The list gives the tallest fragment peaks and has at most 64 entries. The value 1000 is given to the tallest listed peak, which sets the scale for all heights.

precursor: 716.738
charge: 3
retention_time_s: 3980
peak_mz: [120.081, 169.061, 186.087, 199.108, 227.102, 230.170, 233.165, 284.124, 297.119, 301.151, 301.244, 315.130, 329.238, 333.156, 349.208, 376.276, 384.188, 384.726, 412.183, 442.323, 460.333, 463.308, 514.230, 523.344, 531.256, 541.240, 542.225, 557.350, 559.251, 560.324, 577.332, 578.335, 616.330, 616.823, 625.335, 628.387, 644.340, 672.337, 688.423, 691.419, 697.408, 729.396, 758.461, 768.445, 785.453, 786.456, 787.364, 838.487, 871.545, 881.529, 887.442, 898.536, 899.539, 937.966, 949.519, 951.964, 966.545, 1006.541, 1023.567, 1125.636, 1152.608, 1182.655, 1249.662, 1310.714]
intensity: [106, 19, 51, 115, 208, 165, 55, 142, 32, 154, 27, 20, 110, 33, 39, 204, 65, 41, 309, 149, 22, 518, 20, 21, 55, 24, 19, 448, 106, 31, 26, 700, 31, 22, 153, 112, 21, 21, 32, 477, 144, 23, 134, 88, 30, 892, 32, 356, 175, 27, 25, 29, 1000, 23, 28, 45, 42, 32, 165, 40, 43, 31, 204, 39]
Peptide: (tmt)-VLN(deam)ASAIPEGQFIDSK(tmt)
ID confidence: 99%
Alternative assignments: nothing close
PTMs: a TMT 6/10/11-plex tag on the N-terminus, deamidation on N3 and a TMT 6/10/11-plex tag on K16 | Molecular formula: C91[13C]8H160N20[15N]2O30 | Monoisotopic mass: 2147.1880 Da | Bonds covered: 14 of 15 | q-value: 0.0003 | Order not shown by the fragments: S5-A6
Peaks accounted for: 376.28 y1 | 463.31 y2 | 578.34 y3 | 691.42 y4 | 838.49 y5 | 966.55 y6 | 1023.57 y7 | 1152.61 y8 | 1249.66 y9 | 625.34 y9^2+ | 329.24 b1 | 442.32 b2 | 557.35 b3 | 628.39 b4 | 786.46 b6 | 899.54 b7 | 1125.64 b9 | 1182.66 b10 | 1310.71 b11 | 560.32 y3-H2O | 949.52 y6-NH3 | 1006.54 y7-NH3 | 616.33 y9-H2O^2+ | 616.82 y9-NH3^2+ | 697.41 b5-H2O | 768.45 b6-H2O | 881.53 b7-H2O | 301.24 a1 | 758.46 a6 | 871.55 a7 | 186.09 int(GQ) | 199.11 int(PE-CO) | 227.10 int(PE) | 284.12 int(PEG) | 297.12 int(EGQ-H2O) | 315.13 int(EGQ) | 333.16 int(GQF) | 412.18 int(PEGQ) | 559.25 int(PEGQF) | 672.34 int(PEGQFI) | 120.08 F immonium | 230.17 whole tag

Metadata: The sample derives from Mus musculus. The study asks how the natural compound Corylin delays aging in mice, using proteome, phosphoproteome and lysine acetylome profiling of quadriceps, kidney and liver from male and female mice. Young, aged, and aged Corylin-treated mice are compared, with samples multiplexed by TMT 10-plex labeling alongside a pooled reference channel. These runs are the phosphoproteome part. The digestion used trypsin. Instrument | Orbitrap Fusion Lumos.